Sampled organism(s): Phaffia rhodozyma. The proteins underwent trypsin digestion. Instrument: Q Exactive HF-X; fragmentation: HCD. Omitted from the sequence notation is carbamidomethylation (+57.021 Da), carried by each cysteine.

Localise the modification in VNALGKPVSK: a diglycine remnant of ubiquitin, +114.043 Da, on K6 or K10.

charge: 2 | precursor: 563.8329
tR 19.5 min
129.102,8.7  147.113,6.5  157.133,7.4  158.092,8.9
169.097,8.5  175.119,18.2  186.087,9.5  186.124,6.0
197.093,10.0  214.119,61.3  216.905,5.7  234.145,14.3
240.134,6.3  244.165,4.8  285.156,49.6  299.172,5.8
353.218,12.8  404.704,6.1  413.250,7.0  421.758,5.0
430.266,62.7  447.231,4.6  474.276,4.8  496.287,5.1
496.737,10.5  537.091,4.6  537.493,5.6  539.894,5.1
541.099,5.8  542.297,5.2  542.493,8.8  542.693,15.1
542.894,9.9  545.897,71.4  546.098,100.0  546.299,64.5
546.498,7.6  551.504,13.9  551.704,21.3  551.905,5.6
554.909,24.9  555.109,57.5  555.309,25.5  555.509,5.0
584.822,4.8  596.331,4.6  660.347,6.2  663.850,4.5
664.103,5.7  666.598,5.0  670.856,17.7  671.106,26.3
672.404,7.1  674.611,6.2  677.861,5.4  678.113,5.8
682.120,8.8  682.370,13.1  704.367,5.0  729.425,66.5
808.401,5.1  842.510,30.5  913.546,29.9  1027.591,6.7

Site assignment: K6 (VNALGK[GG]PVSK). The fragment evidence, y1 at 147.113, y2 at 234.145 and y4 at 430.266, agrees with K6 but not with K10.

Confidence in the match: very high
Peaks accounted for:
ion	m/z
y1-H2O	129.102
y1	147.113
a2	186.124
b2-NH3	197.093
b2	214.119
y2	234.145
b3	285.156
internal NAL	299.172
internal LGK[GG]	413.250
y7++	421.758
y4	430.266
internal GK[GG]PV	496.287
y5	672.404
y6	729.425
y7	842.510
y8	913.546
y9	1027.591